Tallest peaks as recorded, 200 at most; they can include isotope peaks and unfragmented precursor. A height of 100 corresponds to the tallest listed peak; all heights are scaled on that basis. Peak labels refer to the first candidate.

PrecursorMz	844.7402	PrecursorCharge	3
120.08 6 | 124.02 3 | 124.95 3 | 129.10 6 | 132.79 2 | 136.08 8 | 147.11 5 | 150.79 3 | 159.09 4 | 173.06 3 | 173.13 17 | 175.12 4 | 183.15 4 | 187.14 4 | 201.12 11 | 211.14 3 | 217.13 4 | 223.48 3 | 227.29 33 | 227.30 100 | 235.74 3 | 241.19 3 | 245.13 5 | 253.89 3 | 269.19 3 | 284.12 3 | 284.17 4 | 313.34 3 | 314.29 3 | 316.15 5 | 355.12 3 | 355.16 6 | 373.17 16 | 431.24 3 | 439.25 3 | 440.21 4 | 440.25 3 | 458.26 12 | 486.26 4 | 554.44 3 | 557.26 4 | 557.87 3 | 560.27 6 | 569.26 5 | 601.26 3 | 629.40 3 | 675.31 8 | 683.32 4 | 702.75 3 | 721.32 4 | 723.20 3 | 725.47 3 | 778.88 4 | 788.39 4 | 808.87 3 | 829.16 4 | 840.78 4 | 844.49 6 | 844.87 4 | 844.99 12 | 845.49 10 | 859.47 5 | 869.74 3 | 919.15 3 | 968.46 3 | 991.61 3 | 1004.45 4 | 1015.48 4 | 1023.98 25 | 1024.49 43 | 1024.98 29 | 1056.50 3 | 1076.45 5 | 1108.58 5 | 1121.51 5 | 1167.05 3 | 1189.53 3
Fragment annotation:
147.11  y1 +K
284.17  y2 +H
431.24  y3 +F
675.31  y5 +ED
788.39  y6 +I
1076.45  y8 +HC[+47.9847]
1189.53  y9 +I
1023.98  y18++
201.12  b2 +SL
316.15  b3 +D
373.17  b4 +G
486.26  b5 +I
129.10  y1-H2O
355.16  b4-H2O
173.13  a2
458.26  a5
560.27  internal PFTVD
120.08  Imm-F
1024.49  y18++ 13C
1024.98  y18++ 13C2
Suggested sequence: SLDGIPFTVDAGGLIHC[+47.9847]IEDFHK [85%]
Monoisotopic mass: 2531.2002 Da
Precursor error: -0.6 ppm
Share of listed intensity explained: 39%
Bond coverage: 11 of 22
Protein match: Lipoma-preferred partner (LPP, Q93052)
Position in protein: 508-530
Taxon: Homo sapiens

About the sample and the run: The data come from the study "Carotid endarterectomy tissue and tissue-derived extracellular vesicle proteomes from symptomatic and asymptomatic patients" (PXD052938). Sample: Homo sapiens. Digestion: trypsin. Spectra were acquired by HCD fragmentation; the instrument was Orbitrap Exploris 480.